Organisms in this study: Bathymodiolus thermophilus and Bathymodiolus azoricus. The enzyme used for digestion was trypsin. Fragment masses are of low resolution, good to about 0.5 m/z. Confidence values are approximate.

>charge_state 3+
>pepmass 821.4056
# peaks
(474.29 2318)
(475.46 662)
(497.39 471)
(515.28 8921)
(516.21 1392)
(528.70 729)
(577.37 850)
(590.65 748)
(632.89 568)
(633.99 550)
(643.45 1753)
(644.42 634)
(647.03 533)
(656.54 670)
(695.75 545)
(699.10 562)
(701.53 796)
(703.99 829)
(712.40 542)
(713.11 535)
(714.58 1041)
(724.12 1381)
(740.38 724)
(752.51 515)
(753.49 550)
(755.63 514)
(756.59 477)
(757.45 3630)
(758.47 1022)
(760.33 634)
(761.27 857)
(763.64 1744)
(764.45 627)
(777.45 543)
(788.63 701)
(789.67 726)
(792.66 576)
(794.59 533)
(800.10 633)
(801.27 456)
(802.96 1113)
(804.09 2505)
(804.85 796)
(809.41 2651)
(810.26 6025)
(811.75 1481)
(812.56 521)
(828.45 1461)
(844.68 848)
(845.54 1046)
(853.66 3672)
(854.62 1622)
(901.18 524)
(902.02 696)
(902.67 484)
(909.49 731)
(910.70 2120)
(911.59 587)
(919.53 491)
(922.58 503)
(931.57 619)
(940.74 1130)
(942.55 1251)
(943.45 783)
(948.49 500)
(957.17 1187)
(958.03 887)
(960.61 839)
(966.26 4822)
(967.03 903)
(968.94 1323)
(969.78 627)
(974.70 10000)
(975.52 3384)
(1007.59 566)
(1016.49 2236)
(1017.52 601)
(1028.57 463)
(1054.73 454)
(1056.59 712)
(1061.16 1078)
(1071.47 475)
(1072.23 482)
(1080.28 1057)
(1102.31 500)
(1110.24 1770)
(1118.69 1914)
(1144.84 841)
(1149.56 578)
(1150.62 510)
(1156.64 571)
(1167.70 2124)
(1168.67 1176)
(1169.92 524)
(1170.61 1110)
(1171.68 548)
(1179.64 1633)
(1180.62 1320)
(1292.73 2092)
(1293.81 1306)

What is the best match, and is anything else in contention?
* LIDFLREEYINNNANQPNER (almost certain)

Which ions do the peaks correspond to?
515.28,y4
516.21,y4+i
643.45,y5
644.42,y5+i
647.03,b10(2+)
703.99,b11(2+)
724.12,y12(2+)
757.45,y6
761.27,b12(2+)
828.45,y7
853.66,b14(2+)
910.70,b15(2+)
942.55,y8
943.45,y8+i
974.70,b16(2+)
1016.49,b8
1017.52,b8+i
1056.59,y9
1061.16,y17(2+)
1080.28,b18(2+)
1118.69,y18(2+)
1144.84,b19(2+)
1170.61,y10
1171.68,y10+i
1179.64,b9
1180.62,b9+i
1292.73,b10
1293.81,b10+i

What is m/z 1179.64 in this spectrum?
m/z 1179.64 is identified as b9, representing the first 9 residues (LIDFLREEY), charge 1+.

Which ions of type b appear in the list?
b8, b9, b10, b11, b12, b14, b15, b16, b18 and b19.

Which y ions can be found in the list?
y4, y5, y6, y7, y8, y9, y10, y12, y17 and y18.